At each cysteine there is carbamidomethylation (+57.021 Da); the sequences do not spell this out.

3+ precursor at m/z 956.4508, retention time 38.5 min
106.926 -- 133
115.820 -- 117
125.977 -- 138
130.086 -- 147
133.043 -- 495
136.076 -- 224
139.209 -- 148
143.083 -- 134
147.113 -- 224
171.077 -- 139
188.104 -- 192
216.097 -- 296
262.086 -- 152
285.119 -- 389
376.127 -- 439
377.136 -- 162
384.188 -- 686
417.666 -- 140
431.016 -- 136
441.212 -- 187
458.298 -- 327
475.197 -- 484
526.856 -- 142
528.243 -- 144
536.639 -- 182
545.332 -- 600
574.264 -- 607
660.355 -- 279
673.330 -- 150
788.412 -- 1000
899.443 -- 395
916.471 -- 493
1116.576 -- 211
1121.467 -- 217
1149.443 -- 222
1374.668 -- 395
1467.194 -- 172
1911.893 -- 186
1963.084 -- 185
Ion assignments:
147.113: y1 +K
458.298: y4 +PTL
545.332: y5 +S
660.355: y6 +D
788.412: y8 +GA
916.471: y9 +Q
1116.576: y11 +SI
1374.668: y14 +GSN
216.097: b2 +NT
376.127: b3 +C
475.197: b4 +V
574.264: b5 +V
673.330: b6 +V
130.086: y1-NH3
899.443: y9-NH3
188.104: a2
262.086: internal-TC
133.043: imm. C(cam)
136.076: imm. Y
Candidate peptides:
  NTCVVVGYDNEEIGSNSIQGADSPTLK (confidence 99%)
Modifications: only the fixed ones
Mass error: +0.5 ppm
Share of listed intensity explained: 64%
Observed mass: 2866.331 Da
Order not fixed by the main ion series: N1-T2, G7-I13, G14-N16, S17-I18, G20-A21, P24-L26

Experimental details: Proteolytic enzyme: trypsin. Acquired on Q Exactive HF with HCD.